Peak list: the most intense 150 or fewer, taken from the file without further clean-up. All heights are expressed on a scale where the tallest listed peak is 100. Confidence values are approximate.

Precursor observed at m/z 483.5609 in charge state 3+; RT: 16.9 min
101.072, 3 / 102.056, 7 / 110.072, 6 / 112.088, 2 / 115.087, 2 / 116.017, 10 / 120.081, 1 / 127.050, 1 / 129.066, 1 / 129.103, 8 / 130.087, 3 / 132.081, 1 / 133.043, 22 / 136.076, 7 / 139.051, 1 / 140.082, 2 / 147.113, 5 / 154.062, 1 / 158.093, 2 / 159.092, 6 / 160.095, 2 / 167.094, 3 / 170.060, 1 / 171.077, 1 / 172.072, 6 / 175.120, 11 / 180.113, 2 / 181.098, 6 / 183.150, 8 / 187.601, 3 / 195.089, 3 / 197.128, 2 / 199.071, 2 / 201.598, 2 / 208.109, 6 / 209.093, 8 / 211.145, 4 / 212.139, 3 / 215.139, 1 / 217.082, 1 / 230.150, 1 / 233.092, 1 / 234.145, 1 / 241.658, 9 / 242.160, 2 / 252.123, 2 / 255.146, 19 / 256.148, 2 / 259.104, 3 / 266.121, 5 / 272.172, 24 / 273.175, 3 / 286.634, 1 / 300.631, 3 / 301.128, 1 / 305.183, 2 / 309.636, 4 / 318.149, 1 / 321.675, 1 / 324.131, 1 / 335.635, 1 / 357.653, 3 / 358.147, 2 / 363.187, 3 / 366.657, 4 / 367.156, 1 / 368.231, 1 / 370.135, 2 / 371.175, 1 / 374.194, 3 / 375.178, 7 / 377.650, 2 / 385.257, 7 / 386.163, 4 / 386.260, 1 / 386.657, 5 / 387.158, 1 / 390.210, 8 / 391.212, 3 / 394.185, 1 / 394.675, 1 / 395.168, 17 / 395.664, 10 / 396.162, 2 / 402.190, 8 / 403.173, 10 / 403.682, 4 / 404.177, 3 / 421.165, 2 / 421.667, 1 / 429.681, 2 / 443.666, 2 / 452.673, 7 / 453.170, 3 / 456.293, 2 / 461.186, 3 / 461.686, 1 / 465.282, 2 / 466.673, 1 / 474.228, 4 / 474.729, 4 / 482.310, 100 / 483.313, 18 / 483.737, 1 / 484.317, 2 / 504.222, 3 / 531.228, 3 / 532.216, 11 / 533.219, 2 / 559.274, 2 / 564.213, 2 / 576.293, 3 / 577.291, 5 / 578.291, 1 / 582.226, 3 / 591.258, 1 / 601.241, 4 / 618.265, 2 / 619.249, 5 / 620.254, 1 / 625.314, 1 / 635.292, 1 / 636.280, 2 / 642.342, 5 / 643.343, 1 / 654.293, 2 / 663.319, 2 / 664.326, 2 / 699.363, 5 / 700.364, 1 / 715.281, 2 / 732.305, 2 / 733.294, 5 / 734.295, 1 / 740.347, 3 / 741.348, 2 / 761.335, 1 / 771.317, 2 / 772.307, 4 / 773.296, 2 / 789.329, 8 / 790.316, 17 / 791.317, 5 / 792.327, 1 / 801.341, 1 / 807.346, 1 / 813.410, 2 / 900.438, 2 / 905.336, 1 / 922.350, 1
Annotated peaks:
  175.120 y1 +R
  272.172 y2 +P
  385.257 y3 +L
  241.658 y4++ +P
  642.342 y5 +C[Carbamidomethyl]
  321.675 y5++
  699.363 y6 +G
  813.410 y7 +N
  900.438 y8 +S
  636.280 b6
  807.346 b8 +NG
  158.093 y1-NH3
  368.231 y3-NH3
  465.282 y4-NH3
  625.314 y5-NH3
  208.109 b2-H2O
  209.093 b2-NH3
  402.190 b4-H2O
  403.173 b4-NH3
  201.598 b4-H2O++
  531.228 b5-H2O
  532.216 b5-NH3
  266.121 b5-H2O++
  618.265 b6-H2O
  619.249 b6-NH3
  309.636 b6-H2O++
  732.305 b7-H2O
  733.294 b7-NH3
  366.657 b7-H2O++
  789.329 b8-H2O
  790.316 b8-NH3
  395.168 b8-H2O++
  395.664 b8-NH3++
  101.072 a1
  255.146 a3
  167.094 internal-GH-CO
  172.072 internal-NG
  183.150 internal-PL-CO
  195.089 internal-GH
  199.071 internal-ES-H2O
  211.145 internal-PL
  217.082 internal-ES
  259.104 internal-SNG
  324.131 internal-GHE
  371.175 internal-C[Carbamidomethyl]PL
  102.056 immonium E
  110.072 immonium H
  112.088 immonium R-NH3
  133.043 immonium C(cam)
  242.160 y4++ M+1
  256.148 a3 M+1
  273.175 y2 M+1
  367.156 b7-H2O++ M+1
  386.260 y3 M+1
  396.162 b8-NH3++ M+1
  404.177 b4-NH3 M+1
  533.219 b5-NH3 M+1
  620.254 b6-NH3 M+1
  643.343 y5 M+1
  700.364 y6 M+1
  734.295 b7-NH3 M+1
  791.317 b8-NH3 M+1
  792.327 b8-NH3 M+2
Match: QPGHESNGC[Carbamidomethyl]PLPR
Chance of being right: 99%
Formula: C59H93N21O20S; Precursor mass error: -1.2 ppm; Bonds covered: 8 of 12; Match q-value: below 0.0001; From protein: CCHC-type domain-containing protein (FUG_LOCUS477486, A0A4U9ET18); Taxon: Gibberella zeae; Measured neutral mass: 1447.661 Da; Residues the ladder does not order: Q1-E5

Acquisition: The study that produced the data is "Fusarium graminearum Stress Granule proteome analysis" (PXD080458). The sample was prepared from Fusarium graminearum. The sample: extract: stress granule-enriched fraction. The digestion used trypsin. Which instrument? Q Exactive.